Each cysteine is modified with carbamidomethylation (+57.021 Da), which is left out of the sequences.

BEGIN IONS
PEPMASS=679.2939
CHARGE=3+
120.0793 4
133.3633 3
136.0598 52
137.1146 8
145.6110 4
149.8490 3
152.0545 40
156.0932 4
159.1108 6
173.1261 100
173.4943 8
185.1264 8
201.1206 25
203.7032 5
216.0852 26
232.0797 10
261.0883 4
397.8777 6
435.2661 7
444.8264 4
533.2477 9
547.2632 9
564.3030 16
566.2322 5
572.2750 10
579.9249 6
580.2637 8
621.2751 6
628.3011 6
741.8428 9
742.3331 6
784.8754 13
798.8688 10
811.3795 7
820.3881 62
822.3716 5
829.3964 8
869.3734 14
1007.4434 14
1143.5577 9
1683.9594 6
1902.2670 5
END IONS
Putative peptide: no confident match

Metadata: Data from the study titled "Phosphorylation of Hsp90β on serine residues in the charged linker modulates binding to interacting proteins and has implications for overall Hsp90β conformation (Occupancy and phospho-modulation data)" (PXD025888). The biological source of the sample is Homo sapiens. Instrument = Orbitrap Fusion.